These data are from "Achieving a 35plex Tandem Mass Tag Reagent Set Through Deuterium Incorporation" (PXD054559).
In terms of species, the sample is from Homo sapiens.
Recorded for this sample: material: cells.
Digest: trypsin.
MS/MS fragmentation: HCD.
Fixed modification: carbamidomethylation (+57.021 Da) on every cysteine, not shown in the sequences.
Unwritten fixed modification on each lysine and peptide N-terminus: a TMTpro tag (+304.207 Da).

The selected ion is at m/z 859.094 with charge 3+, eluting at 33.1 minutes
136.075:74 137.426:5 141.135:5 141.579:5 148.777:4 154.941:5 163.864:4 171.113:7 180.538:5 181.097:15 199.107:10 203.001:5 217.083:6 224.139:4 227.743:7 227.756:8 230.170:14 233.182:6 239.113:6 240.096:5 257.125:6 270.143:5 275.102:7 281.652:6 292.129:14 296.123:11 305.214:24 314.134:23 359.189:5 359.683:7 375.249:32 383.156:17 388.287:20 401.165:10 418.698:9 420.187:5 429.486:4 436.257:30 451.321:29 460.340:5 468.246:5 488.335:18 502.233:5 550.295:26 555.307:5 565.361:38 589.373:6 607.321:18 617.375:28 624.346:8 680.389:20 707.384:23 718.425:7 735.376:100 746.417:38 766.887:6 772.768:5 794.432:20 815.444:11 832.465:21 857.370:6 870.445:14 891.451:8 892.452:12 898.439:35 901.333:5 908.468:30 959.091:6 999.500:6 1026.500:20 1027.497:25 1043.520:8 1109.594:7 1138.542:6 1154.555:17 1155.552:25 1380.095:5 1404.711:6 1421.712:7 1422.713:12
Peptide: MNGQYQQPTDSLNNDNK (prob. 0.99)
Molecular formula: C95[13C]14H173N27[15N]4O38S
Monoisotopic mass: 2574.2630 Da
Matched intensity: 59%
Source protein: Ubiquitin carboxyl-terminal hydrolase 22 (USP22, Q9UPT9)
Location: 446-462
Measured neutral mass: 2574.260 Da
Marked peaks:
mz,ion
451.321,y1
565.361,y2
680.389,y3
794.432,y4
908.468,y5
1421.712,y10
436.257,b1
550.295,b2
607.321,b3
735.376,b4
898.439,b5
1026.500,b6
1154.555,b7
891.451,y5-NH3
766.887,y11-NH3^2
707.384,a4
870.445,a5
171.113,internal-PT-CO
181.097,internal-PT-H2O
199.107,internal-PT
217.083,internal-TD
257.125,internal-QQ
292.129,internal-QY
296.123,internal-PTD-H2O
314.134,internal-PTD
401.165,internal-PTDS
420.187,internal-QYQ
136.075,imm(Y)
305.214,whole tag
1027.497,b6 M+1